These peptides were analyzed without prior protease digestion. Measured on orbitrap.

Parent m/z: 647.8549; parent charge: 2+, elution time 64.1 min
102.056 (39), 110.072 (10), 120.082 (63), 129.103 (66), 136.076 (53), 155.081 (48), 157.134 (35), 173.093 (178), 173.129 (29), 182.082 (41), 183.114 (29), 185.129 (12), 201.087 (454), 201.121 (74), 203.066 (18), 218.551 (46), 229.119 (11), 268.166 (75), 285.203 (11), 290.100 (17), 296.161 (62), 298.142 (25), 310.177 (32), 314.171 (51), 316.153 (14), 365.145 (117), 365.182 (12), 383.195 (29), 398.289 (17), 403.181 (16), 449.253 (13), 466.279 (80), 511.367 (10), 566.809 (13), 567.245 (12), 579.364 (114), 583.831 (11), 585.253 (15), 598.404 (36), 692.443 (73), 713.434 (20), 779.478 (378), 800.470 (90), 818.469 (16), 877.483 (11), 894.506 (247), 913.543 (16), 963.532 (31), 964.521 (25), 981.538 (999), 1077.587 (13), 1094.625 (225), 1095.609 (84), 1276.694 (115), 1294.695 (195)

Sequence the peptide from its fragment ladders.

The precursor, m/z 647.8549 with charge state 2+, has neutral mass 1293.695 Da.

Series: y; read from: C-terminus; start: water plus a proton (19.018):
y1 182.082: +163.064 = Y
y2 310.177: +128.095 = K
y3 466.279: +156.102 = R
y4 579.364: +113.085 = L/I
y5 692.443: +113.079 = L/I
y6 779.478: +87.035 = S
y7 894.506: +115.028 = D
y8 981.538: +87.032 = S
y9 1094.625: +113.087 = L/I
Remainder from the last y ion to MH+: 200.08 = a mass that would fit A + E, or C + P

b-ion series, N-terminus onward, starting at 1.007 (a proton):
b2 201.087: +200.080 = a mass that would fit A + E, or C + P
b3 314.171: +113.084 = L/I

Partial sequence: (200.080 Da)LSDSLLRKY. Mass does not tell L from I, so L stands for either.

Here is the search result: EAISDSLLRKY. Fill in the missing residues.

Gap 200.080 -> EA (200.080)
Calculated mass 1293.693 Da; observed 1293.695 Da.

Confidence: 99%
Explained peaks: {"102.06": "a1", "136.08": "imm(Y)", "157.13": "internal-AI-CO", "173.09": "a2", "182.08": "y1", "185.13": "internal-AI", "201.09": "b2", "203.07": "internal-SD", "285.20": "internal-RK", "290.10": "internal-SDS", "296.16": "b3-H2O", "298.14": "internal-ISD-H2O", "310.18": "y2", "314.17": "b3", "316.15": "internal-ISD", "383.20": "b4-H2O", "398.29": "internal-LRK", "403.18": "internal-ISDS", "449.25": "y3-NH3", "466.28": "y3", "579.36": "y4", "585.25": "b6-H2O", "692.44": "y5", "779.48": "y6", "877.48": "y7-NH3", "894.51": "y7", "963.53": "y8-H2O", "964.52": "y8-NH3", "981.54": "y8", "1077.59": "y9-NH3", "1094.63": "y9", "1095.61": "b10-H2O", "1294.70": "p"}